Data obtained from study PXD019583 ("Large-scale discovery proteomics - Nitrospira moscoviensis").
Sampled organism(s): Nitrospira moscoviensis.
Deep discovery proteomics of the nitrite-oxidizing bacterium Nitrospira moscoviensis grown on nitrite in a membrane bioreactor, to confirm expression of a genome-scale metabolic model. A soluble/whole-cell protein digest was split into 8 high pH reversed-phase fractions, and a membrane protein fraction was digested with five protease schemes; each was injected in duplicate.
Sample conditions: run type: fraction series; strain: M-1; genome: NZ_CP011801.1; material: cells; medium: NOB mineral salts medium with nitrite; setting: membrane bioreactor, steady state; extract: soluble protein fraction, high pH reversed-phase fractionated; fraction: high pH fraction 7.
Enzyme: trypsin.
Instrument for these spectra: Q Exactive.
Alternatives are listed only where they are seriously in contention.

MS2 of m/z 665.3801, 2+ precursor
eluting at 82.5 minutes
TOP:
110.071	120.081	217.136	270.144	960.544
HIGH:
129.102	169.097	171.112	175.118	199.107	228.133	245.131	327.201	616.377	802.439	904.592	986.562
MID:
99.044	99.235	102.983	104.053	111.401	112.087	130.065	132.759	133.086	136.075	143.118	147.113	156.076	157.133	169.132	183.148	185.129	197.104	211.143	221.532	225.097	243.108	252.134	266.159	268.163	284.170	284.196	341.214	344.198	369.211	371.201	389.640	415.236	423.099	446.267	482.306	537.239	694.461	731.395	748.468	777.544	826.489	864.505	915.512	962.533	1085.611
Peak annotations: y1 +R (175.12) | y4 +SAL (446.27) | y6 +GL (616.38) | y7 +D (731.40) | y8 +A (802.44) | y9 +I (915.51) | y10 +A (986.56) | y11 +V (1085.61) | b2 +MI (245.13) | b3 +V (344.20) | b4 +A (415.24) | a2 (217.14) | IVA internal (284.20) | M immonium (104.05) | R-NH3 immonium (112.09)
Hits:
1. MIVAIADGLSALR 99%
Modified residues: none; Elemental formula: C58H104N16O17S; Explained intensity: 32%; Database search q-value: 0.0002; Protein's organism: Nitrospira moscoviensis; Precursor neutral mass: 1328.746 Da; Residues whose order the peaks leave open: M1-I2, G8-L9, S10-L12